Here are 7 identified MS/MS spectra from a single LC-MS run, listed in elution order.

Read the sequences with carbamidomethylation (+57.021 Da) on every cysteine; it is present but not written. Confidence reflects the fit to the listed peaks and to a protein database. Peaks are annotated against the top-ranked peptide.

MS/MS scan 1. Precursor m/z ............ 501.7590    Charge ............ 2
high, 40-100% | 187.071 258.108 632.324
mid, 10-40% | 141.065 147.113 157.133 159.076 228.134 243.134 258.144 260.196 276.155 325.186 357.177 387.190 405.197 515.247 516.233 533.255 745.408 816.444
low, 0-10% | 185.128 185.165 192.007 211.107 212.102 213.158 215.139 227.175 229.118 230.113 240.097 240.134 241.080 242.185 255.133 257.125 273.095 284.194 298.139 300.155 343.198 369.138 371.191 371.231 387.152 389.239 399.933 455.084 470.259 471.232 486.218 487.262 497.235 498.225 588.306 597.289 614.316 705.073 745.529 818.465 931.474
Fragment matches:
m/z 147.113: y1
m/z 276.155: y2
m/z 405.197: y3
m/z 533.255: y4
m/z 632.324: y5
m/z 745.408: y6
m/z 816.444: y7
m/z 931.474: y8
m/z 187.071: b2
m/z 258.108: b3
m/z 371.191: b4
m/z 470.259: b5
m/z 258.144: y2-H2O
m/z 387.190: y3-H2O
m/z 515.247: y4-H2O
m/z 516.233: y4-NH3
m/z 614.316: y5-H2O
m/z 240.097: b3-H2O
m/z 159.076: a2
m/z 230.113: a3
m/z 343.198: a4
m/z 157.133: int(AI-CO)
m/z 185.128: int(AI)
m/z 185.165: int(IV-CO)
m/z 213.158: int(IV)
m/z 228.134: int(VQ)
m/z 284.194: int(AIV)
m/z 300.155: int(DAI)
m/z 357.177: int(VQE)
m/z 369.138: int(QEE-H2O)
m/z 387.152: int(QEE)
m/z 486.218: int(VQEE)
Proposed peptide: ADAIVQEEK - almost certain, 99%
Elemental formula: C42H71N11O17
Error: +0.5 ppm
Explained intensity: 81%
Order taken from the database: none

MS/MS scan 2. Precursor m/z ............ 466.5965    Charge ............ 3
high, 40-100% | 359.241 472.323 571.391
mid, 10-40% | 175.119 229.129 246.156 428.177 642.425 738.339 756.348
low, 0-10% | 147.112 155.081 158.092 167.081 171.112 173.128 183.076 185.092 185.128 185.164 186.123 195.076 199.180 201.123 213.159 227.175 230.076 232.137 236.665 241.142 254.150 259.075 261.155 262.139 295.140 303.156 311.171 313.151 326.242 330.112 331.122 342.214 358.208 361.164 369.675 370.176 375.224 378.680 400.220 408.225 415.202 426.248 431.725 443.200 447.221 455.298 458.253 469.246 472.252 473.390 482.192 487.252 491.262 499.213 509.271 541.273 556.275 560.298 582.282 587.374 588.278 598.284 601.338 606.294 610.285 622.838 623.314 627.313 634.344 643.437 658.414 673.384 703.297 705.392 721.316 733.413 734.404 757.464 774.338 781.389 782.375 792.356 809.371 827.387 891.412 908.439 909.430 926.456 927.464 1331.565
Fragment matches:
m/z 175.119: y1
m/z 246.156: y2
m/z 359.241: y3
m/z 472.323: y4
m/z 236.665: y4^2+
m/z 571.391: y5
m/z 642.425: y6
m/z 756.348: b7
m/z 378.680: b7^2+
m/z 827.387: b8
m/z 926.456: b9
m/z 158.092: y1-NH3
m/z 229.129: y2-NH3
m/z 342.214: y3-NH3
m/z 455.298: y4-NH3
m/z 183.076: b2-H2O
m/z 311.171: b3-H2O
m/z 408.225: b4-H2O
m/z 509.271: b5-H2O
m/z 623.314: b6-H2O
m/z 738.339: b7-H2O
m/z 369.675: b7-H2O^2+
m/z 809.371: b8-H2O
m/z 908.439: b9-H2O
m/z 909.430: b9-NH3
m/z 171.112: int(AV)
m/z 185.128: int(IA)
m/z 185.164: int(VL-CO)
m/z 199.180: int(LI-CO)
m/z 213.159: int(VL)
m/z 227.175: int(LI)
m/z 230.076: int(ND)
m/z 295.140: int(PTN-H2O)
m/z 313.151: int(PTN)
m/z 326.242: int(VLI)
m/z 331.122: int(TND)
m/z 428.177: int(PTND)
m/z 499.213: int(PTNDA)
m/z 598.284: int(PTNDAV)
Proposed peptide: EAKPTNDAVLIAR - almost certain, 99%
Elemental formula: C60H104N18O20
Error: +0.2 ppm
Explained intensity: 71%
Order taken from the database: E1-D7

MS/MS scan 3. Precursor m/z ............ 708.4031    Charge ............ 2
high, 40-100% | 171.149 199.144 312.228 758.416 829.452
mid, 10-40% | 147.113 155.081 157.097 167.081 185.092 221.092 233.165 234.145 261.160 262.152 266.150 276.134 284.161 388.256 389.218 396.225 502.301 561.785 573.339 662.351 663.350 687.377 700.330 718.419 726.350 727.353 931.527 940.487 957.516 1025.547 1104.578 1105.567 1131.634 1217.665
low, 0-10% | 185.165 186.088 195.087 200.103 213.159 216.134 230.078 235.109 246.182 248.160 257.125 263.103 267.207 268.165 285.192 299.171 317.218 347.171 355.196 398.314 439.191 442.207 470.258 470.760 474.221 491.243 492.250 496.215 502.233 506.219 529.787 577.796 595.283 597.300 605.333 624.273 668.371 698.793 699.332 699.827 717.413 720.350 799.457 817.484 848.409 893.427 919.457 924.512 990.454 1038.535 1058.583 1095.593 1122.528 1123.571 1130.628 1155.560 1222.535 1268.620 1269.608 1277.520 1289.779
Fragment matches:
m/z 147.113: y1
m/z 246.182: y2
m/z 317.218: y3
m/z 388.256: y4
m/z 502.301: y5
m/z 573.339: y6
m/z 687.377: y7
m/z 758.416: y8
m/z 829.452: y9
m/z 957.516: y10
m/z 1104.578: y11
m/z 1217.665: y12
m/z 199.144: b2
m/z 312.228: b3
m/z 940.487: y10-NH3
m/z 171.149: a2
m/z 185.165: int(VL-CO)
m/z 186.088: int(AN)
m/z 200.103: int(QA)
m/z 213.159: int(VL)
m/z 233.165: int(LF-CO)
m/z 257.125: int(AAN)
m/z 261.160: int(LF)
m/z 276.134: int(FQ)
m/z 347.171: int(FQA)
m/z 389.218: int(LFQ)
Proposed peptide: VVLFQAANANAAVK - almost certain, 99%
Elemental formula: C64H106N18O18
Error: -1.1 ppm
Explained intensity: 52%
Order taken from the database: none

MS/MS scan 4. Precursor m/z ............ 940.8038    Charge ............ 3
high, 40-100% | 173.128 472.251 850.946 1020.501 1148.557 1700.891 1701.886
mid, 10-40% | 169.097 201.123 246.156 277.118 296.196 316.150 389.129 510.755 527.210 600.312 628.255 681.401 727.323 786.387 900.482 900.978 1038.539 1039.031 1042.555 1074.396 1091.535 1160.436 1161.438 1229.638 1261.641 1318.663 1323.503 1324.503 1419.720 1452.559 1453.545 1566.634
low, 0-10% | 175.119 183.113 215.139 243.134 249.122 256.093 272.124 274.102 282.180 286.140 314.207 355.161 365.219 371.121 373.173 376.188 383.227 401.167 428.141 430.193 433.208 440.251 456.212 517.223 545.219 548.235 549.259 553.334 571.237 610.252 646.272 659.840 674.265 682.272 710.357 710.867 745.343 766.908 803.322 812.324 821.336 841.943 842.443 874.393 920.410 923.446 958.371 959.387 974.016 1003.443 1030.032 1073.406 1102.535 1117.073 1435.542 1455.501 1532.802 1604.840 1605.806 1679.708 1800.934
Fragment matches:
m/z 175.119: y1
m/z 246.156: y2
m/z 472.251: y4
m/z 600.312: y5
m/z 786.387: y6
m/z 923.446: y7
m/z 1020.501: y8
m/z 510.755: y8^2+
m/z 1091.535: y9
m/z 1148.557: y10
m/z 1261.641: y11
m/z 1318.663: y12
m/z 659.840: y12^2+
m/z 1419.720: y13
m/z 710.357: y13^2+
m/z 1532.802: y14
m/z 766.908: y14^2+
m/z 1700.891: y16
m/z 850.946: y16^2+
m/z 900.482: y17^2+
m/z 974.016: y18^2+
m/z 1038.539: y19^2+
m/z 201.123: b2
m/z 316.150: b3
m/z 373.173: b4
m/z 646.272: b7
m/z 745.343: b8
m/z 874.393: b9
m/z 841.943: y16-H2O^2+
m/z 842.443: y16-NH3^2+
m/z 1030.032: y19-NH3^2+
m/z 183.113: b2-H2O
m/z 355.161: b4-H2O
m/z 456.212: b5-H2O
m/z 571.237: b6-H2O
m/z 628.255: b7-H2O
m/z 727.323: b8-H2O
m/z 1003.443: b10-H2O
m/z 173.128: a2
m/z 169.097: int(PA)
m/z 215.139: int(LT)
m/z 249.122: int(EF-CO)
m/z 256.093: int(DGT-H2O)
m/z 272.124: int(VDG)
m/z 274.102: int(DGT)
m/z 277.118: int(EF)
m/z 282.180: int(PAL)
m/z 286.140: int(GVE)
m/z 376.188: int(VEF)
m/z 383.227: int(PALT)
m/z 389.129: int(DGTD)
m/z 401.167: int(DGVE)
m/z 433.208: int(GVEF)
m/z 440.251: int(PALTG)
m/z 549.259: int(PHWQ)
m/z 553.334: int(PALTGL)
m/z 900.978: y17^2+ 13C
m/z 1039.031: y19^2+ 13C
m/z 1701.886: y16 13C
Proposed peptide: TVDGTDGVEFVPALTGLGAPHWQPEAR - almost certain, 99%
Elemental formula: C126H190N34O40
Error: +0.6 ppm
Explained intensity: 71%
Order taken from the database: T1-V2, T5-G7, P12-A13, P24-E25

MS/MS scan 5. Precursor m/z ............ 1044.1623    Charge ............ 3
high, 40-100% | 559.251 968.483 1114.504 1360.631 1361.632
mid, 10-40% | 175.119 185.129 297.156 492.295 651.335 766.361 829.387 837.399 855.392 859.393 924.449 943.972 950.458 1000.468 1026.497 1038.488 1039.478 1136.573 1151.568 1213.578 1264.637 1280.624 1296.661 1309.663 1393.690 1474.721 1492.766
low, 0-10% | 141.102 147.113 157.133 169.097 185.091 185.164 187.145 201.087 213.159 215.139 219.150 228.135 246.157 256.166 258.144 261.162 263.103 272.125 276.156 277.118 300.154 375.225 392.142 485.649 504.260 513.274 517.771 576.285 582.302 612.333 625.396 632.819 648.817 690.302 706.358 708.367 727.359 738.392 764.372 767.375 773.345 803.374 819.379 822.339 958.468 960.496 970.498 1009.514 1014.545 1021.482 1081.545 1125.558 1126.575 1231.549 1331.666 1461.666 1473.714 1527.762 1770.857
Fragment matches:
m/z 147.113: y1
m/z 276.156: y2
m/z 375.225: y3
m/z 504.260: y4
m/z 651.335: y5
m/z 766.361: y6
m/z 837.399: y7
m/z 1000.468: y8
m/z 1114.504: y9
m/z 1213.578: y10
m/z 1360.631: y11
m/z 1473.714: y12
m/z 855.392: b7
m/z 968.483: b8
m/z 1136.573: b10
m/z 1264.637: b11
m/z 632.819: b11^2+
m/z 706.358: b12^2+
m/z 829.387: b14^2+
m/z 1770.857: b15
m/z 258.144: y2-H2O
m/z 819.379: y7-H2O
m/z 950.458: b8-H2O
m/z 1393.690: b12-H2O
m/z 300.154: a3
m/z 1038.488: p-NH3^3+
m/z 141.102: int(PA-CO)
m/z 169.097: int(PA)
m/z 261.162: int(IF)
m/z 263.103: int(FD)
m/z 277.118: int(FE)
m/z 297.156: int(PAQ)
m/z 559.251: int(PAQFD)
m/z 738.392: int(PNRQEL)
m/z 1361.632: y11 13C
Proposed peptide: ETPNRQELPAQFDMIFVNYADFEVEK - almost certain, 99%
Elemental formula: C141H208N34O45S
Error: -3.3 ppm
Explained intensity: 57%
Order taken from the database: E1-E7, P9-A10, D13-M14

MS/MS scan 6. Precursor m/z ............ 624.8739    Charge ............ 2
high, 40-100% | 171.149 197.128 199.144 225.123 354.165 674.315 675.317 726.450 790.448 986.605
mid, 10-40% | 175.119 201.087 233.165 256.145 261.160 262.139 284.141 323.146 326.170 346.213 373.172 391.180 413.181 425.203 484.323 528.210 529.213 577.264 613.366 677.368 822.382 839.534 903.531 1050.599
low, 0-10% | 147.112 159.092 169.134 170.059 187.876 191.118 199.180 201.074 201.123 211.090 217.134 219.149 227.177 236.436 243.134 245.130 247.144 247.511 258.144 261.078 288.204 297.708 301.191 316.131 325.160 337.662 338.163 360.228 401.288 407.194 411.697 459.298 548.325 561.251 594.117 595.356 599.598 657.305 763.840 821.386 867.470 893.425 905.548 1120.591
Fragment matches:
m/z 175.119: y1
m/z 288.204: y2
m/z 401.288: y3
m/z 548.325: y4
m/z 677.368: y5
m/z 790.448: y6
m/z 903.531: y7
m/z 1050.599: y8
m/z 199.144: b2
m/z 346.213: b3
m/z 459.298: b4
m/z 484.323: y4-CH4SO
m/z 613.366: y5-CH4SO
m/z 726.450: y6-CH4SO
m/z 839.534: y7-CH4SO
m/z 986.605: y8-CH4SO
m/z 171.149: a2
m/z 360.228: int(VFL)
Proposed peptide: VVFLLEM(+15.99)LLR - almost certain, 99%
Elemental formula: C59H101N13O14S
Error: +1.7 ppm
Explained intensity: 40%
Order taken from the database: none

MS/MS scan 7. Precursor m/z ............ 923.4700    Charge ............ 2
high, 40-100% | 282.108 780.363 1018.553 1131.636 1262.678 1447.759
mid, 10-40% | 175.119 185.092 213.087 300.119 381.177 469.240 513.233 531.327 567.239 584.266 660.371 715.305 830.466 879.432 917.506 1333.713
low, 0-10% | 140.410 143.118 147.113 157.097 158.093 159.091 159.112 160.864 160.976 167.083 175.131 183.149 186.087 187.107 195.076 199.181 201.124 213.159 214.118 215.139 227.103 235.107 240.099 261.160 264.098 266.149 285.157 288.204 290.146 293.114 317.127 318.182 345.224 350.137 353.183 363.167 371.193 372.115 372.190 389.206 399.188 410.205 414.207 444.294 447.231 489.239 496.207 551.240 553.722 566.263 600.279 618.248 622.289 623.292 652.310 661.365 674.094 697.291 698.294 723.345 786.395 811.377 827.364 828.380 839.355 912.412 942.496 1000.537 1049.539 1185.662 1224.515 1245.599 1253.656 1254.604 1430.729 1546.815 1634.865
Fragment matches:
m/z 175.119: y1
m/z 288.204: y2
m/z 345.224: y3
m/z 444.294: y4
m/z 531.327: y5
m/z 660.371: y6
m/z 830.466: y8
m/z 917.506: y9
m/z 1018.553: y10
m/z 1131.636: y11
m/z 1262.678: y12
m/z 1333.713: y13
m/z 1447.759: y14
m/z 1546.815: y15
m/z 213.087: b2
m/z 300.119: b3
m/z 399.188: b4
m/z 513.233: b5
m/z 584.266: b6
m/z 715.305: b7
m/z 158.093: y1-NH3
m/z 1000.537: y10-H2O
m/z 1430.729: y14-NH3
m/z 195.076: b2-H2O
m/z 282.108: b3-H2O
m/z 381.177: b4-H2O
m/z 496.207: b5-NH3
m/z 566.263: b6-H2O
m/z 567.239: b6-NH3
m/z 697.291: b7-H2O
m/z 912.412: b9-NH3
m/z 185.092: a2
m/z 371.193: a4
m/z 157.097: int(VG)
m/z 159.112: int(SV-CO)
m/z 186.087: int(NA)
m/z 187.107: int(SV)
m/z 214.118: int(VN)
m/z 215.139: int(IT)
m/z 285.157: int(VNA)
m/z 317.127: int(NAM)
m/z 372.190: int(SVNA)
m/z 469.240: int(PSVNA)
m/z 600.279: int(PSVNAM)
Proposed peptide: DPSVNAMITSGLESVGIR - almost certain, 99%
Elemental formula: C77H132N22O28S
Error: -2.6 ppm
Explained intensity: 75%
Order taken from the database: D1-P2, G11-L12

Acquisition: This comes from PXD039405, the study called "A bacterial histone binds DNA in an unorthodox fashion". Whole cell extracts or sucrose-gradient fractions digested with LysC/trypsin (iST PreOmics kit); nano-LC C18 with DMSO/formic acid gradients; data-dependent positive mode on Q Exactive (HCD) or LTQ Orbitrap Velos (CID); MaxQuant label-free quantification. Experimental condition: organism: Bdellovibrio bacteriovorus; material: cells; extract: whole cell extract; method: Q Exactive, HCD, 120 min gradient. Peptides were generated by digestion with trypsin. Fragmentation was carried out by HCD.